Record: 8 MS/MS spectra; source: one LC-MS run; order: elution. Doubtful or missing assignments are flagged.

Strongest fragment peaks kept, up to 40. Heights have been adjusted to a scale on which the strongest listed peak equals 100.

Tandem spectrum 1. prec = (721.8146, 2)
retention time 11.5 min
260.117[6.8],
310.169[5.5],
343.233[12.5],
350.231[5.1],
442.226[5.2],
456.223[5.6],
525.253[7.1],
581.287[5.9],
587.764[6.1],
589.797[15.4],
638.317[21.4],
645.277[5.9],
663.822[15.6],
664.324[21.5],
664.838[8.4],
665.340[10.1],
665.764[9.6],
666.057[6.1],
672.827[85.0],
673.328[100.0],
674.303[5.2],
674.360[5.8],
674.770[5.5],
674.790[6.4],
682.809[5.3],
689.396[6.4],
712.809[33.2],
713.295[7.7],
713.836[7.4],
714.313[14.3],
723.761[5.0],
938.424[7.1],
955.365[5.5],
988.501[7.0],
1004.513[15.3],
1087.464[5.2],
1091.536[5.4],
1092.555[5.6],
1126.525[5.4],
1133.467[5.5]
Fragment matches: 689.396 [y6], 1004.513 [y11], 1091.536 [y12 +S], 589.797 [y13++ +S], 638.317 [y14++ +P], 1133.467 [b13], 581.287 [y13-NH3++], 938.424 [b12-H3PO4], 672.827 [p-H3PO4++], 712.809 [p-H2O++], 713.295 [p-NH3++], 673.328 [p-H3PO4++ iso1]
Ranking:
1. S[Phospho]PSSGSGGGGPKPYK [high]

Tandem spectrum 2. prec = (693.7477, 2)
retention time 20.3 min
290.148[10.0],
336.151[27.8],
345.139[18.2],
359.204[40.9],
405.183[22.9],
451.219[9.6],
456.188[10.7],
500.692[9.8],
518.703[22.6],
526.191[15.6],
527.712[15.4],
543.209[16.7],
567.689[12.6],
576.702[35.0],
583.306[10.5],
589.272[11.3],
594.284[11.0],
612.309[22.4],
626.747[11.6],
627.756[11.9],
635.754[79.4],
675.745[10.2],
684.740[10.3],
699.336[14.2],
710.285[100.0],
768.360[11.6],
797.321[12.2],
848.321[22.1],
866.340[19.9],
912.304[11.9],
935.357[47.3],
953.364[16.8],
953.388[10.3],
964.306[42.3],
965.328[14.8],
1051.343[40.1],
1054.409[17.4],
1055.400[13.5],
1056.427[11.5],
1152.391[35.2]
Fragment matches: 359.204 [y3 +PSR], 710.285 [y6 +PSS[Phospho]], 797.321 [y7 +S], 964.306 [y8 +S[Phospho]], 1051.343 [y9 +S], 1152.391 [y10 +T], 576.702 [y10++], 336.151 [b3 +SFT], 612.309 [y6-H3PO4], 699.336 [y7-H3PO4], 866.340 [y8-H3PO4], 953.364 [y9-H3PO4], 1054.409 [y10-H3PO4], 527.712 [y10-H3PO4++], 567.689 [y10-H2O++], 405.183 [b4-H2O], 684.740 [p-H2O++]
Ranking:
1. SFTSS[Phospho]SPSS[Phospho]PSR [medium]
2. SFTSS[Phospho]SPS[Phospho]SPSR [very low]
3. SFTSSS[Phospho]PSS[Phospho]PSR [very low]
Localization is not certain.

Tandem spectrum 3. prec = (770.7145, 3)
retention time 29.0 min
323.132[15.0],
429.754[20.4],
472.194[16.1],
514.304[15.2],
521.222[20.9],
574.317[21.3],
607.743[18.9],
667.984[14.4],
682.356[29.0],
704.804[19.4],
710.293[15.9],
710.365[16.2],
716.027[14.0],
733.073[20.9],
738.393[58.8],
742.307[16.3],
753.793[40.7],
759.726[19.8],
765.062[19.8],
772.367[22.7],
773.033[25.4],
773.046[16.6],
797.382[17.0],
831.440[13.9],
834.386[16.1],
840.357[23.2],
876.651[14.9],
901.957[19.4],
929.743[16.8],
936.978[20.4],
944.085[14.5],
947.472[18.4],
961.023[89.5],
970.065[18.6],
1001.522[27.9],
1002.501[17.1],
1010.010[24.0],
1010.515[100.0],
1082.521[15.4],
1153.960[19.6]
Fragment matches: 1010.010 [y18++], 1082.521 [b19++], 936.978 [y17-H2O++], 961.023 [y18-H3PO4++], 1001.522 [y18-NH3++]
Ranking:
1. YQQETSVSQLPGRPKS[Phospho]PLSK [low]
2. YQQETSVSQLPGRPKSPLS[Phospho]K [very low]
Localization is not certain.

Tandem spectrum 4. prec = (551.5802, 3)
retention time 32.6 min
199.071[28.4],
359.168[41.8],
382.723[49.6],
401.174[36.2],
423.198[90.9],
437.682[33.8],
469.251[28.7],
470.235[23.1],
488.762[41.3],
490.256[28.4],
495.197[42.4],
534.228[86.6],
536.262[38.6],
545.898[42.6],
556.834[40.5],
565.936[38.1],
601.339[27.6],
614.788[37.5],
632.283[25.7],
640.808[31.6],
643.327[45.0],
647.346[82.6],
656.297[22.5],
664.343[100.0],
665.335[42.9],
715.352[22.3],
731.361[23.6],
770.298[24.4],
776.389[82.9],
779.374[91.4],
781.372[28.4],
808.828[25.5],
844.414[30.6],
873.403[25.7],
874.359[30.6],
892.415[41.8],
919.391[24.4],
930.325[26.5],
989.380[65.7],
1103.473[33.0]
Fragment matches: 423.198 [y3 +M[Oxidation]TR], 664.343 [y5 +LQ], 779.374 [y6 +D], 874.359 [b7], 437.682 [b7++], 989.380 [b8 +D], 495.197 [b8++], 534.228 [y4-NH3], 647.346 [b6-H3PO4], 776.389 [b7-H3PO4], 545.898 [p-NH3+++]
Ranking:
1. LVHDS[Phospho]LEDLQM[Oxidation]TR [fairly high]

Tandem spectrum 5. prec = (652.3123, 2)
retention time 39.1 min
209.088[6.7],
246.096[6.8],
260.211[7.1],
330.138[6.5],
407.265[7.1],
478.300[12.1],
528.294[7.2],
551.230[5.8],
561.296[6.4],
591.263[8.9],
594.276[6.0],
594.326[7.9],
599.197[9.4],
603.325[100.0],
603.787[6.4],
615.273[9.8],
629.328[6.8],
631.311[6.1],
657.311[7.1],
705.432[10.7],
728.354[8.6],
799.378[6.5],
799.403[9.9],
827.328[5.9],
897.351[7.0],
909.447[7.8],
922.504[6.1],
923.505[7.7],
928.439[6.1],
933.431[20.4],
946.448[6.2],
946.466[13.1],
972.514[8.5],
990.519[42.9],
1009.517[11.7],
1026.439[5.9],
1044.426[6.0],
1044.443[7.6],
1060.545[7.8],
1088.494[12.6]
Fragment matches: 407.265 [y3 +FLK], 478.300 [y4 +A], 705.432 [y6 +NL], 1088.494 [y9 +S[Phospho]TD], 599.197 [b5], 1044.443 [b9], 990.519 [y9-H3PO4], 615.273 [b6-H3PO4], 728.354 [b7-H3PO4], 799.403 [b8-H3PO4], 946.466 [b9-H3PO4], 1026.439 [b9-H2O], 603.325 [p-H3PO4++]
Ranking:
1. SKS[Phospho]TDNLAFLK [low]
2. SKST[Phospho]DNLAFLK [very low]
Localization is not certain.

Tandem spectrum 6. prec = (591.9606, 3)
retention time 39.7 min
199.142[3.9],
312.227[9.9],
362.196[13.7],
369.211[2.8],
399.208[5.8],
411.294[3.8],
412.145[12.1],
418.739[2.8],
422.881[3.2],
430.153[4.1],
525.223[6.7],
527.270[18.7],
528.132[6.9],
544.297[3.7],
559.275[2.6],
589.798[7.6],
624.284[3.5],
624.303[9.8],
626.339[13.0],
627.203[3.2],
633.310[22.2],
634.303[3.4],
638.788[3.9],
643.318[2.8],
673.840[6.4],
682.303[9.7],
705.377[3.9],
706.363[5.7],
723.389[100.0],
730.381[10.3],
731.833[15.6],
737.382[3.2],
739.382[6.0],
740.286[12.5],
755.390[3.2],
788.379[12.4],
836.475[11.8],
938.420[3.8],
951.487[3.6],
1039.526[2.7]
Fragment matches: 399.208 [y3 +SHR], 527.270 [y4 +Q], 626.339 [y5 +V], 723.389 [y6 +P], 362.196 [y6++], 836.475 [y7 +I], 418.739 [y7++], 951.487 [y8 +D], 638.788 [y11++ +S[Phospho]AS], 682.303 [y12++ +S], 731.833 [y13++ +V], 788.379 [y14++ +L], 199.142 [b2 +VV], 312.227 [b3 +L], 411.294 [b4 +V], 938.420 [b9], 705.377 [y6-H2O], 706.363 [y6-NH3], 589.798 [y11-H3PO4++], 633.310 [y12-H3PO4++], 739.382 [y14-H3PO4++]
Ranking:
1. VVLVSS[Phospho]ASDIPVQSHR [medium]
2. VVLVSSAS[Phospho]DIPVQSHR [very low]
Localization is not certain.

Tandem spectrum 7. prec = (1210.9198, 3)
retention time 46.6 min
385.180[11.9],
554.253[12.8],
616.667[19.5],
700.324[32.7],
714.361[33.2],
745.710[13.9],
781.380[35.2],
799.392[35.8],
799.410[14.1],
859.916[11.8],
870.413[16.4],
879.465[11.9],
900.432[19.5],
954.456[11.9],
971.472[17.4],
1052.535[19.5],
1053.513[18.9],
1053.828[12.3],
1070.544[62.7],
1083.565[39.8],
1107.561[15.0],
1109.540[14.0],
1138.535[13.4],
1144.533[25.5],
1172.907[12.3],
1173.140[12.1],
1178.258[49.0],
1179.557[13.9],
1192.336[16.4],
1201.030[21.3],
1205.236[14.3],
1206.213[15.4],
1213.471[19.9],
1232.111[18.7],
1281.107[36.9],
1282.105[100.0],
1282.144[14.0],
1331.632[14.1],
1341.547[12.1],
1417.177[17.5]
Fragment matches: 714.361 [y7], 879.465 [y17++], 1083.565 [y21++], 1281.107 [y24++ +PMS[Phospho]], 700.324 [b6], 799.392 [b7 +V], 900.432 [b8 +T], 971.472 [b9 +A], 1070.544 [b10 +V], 1232.111 [y24-H3PO4++], 781.380 [b7-H2O], 954.456 [b9-NH3], 1052.535 [b10-H2O], 1053.513 [b10-NH3], 1178.258 [p-H3PO4+++], 1205.236 [p-NH3+++], 385.180 [internal-QQQ]
Ranking:
1. SLQQQDVTAVPMS[Phospho]PSSHSPEGRPPPLLPGGPVC[Carbamidomethyl]K [low]

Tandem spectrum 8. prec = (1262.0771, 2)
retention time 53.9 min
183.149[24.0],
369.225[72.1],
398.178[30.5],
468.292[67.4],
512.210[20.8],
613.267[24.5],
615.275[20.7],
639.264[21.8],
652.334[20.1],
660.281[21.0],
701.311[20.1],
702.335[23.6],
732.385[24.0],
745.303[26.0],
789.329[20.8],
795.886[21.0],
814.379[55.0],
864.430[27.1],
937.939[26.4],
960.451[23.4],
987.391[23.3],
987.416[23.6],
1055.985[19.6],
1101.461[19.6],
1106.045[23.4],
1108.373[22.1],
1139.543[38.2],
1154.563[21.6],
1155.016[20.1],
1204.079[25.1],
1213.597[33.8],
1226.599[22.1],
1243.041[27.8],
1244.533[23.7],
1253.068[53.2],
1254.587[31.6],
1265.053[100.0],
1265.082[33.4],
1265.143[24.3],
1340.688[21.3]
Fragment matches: 369.225 [y3 +PPR], 468.292 [y4 +V], 1139.543 [y10], 1226.599 [y11 +S], 937.939 [y17++], 789.329 [b8-H2O], 1253.068 [p-H2O++]
Ranking:
1. ESPFSTSAS[Phospho]PLLSGSQHFDVPPR [very low]
2. ESPFSTS[Phospho]ASPLLSGSQHFDVPPR [very low]
3. ES[Phospho]PFSTSASPLLSGSQHFDVPPR [very low]
4. ESPFSTSASPLLS[Phospho]GSQHFDVPPR [very low]
Localization is not certain.

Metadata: Material from Homo sapiens was analysed. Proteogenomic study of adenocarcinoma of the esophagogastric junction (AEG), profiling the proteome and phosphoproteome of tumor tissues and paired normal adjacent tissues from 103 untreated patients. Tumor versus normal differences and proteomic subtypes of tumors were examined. Proteins were digested with trypsin. Measurements were performed with autoflex as the instrument.